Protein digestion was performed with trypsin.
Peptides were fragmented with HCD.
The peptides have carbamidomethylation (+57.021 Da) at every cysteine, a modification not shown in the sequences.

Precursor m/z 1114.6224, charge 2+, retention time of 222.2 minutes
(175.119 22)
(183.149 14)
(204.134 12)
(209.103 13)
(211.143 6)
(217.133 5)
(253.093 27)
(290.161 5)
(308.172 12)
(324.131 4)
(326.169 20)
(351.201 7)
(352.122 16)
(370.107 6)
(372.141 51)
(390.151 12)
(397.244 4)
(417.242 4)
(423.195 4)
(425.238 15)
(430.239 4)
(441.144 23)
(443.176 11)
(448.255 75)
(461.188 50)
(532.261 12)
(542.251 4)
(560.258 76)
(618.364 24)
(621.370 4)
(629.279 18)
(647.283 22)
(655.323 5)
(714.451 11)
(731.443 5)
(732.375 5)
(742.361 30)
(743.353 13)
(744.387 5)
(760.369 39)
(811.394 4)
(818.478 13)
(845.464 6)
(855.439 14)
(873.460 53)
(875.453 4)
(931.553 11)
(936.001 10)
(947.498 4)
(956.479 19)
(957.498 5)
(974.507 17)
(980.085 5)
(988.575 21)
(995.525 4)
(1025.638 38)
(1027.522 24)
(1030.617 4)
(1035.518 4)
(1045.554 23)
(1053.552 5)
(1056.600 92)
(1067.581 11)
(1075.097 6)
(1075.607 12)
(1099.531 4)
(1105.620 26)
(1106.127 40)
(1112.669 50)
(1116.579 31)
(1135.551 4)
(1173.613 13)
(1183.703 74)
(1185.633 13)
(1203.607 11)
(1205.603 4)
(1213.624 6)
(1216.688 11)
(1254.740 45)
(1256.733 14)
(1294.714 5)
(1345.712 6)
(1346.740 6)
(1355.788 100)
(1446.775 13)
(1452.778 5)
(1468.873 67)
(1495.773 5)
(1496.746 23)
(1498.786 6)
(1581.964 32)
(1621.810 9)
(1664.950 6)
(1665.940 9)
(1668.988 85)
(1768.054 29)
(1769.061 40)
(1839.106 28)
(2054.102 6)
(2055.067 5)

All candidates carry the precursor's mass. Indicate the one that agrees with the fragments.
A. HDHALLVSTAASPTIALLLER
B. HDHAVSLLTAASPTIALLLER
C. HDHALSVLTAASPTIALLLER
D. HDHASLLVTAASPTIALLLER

B; HDHAVSLLTAASPTIALLLER. Looking at matched b and y ions, we get 20 for A, 26 for B, 22 for C and 20 for D.

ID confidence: 99%
Assigned peaks: 1355.788 y13 | 1668.988 y16 | 560.258 b5 | 1183.703 y11 | 1468.873 y14 | 873.460 b8 | 372.141 b3-H2O | 461.188 b4 | 1112.669 y10 | 1254.740 y12 | 1769.061 y17 M+1 | 1106.127 prec-H2O^2 M+1 | 760.369 b7 | 1025.638 y9 | 1581.964 y15 | 1116.579 b11 | 742.361 b7-H2O | 1768.054 y17 | 1839.106 y18 | 253.093 b2 | 1105.620 prec-H2O^2 | 1027.522 b10-H2O | 1045.554 b10 | 647.283 b6 | 175.119 y1 | 988.575 y19^2 | 629.279 b6-H2O | 974.507 b9 | 855.439 b8-H2O | 209.103 int HA | 390.151 b3 | 308.172 int HAV | 532.261 a5 | 714.451 y6 | 443.176 b4-H2O | 1203.607 b12 | 845.464 a8 | 2054.102 b20 | 732.375 a7 | 417.242 y3 | 324.131 int DHA | 542.251 b5-H2O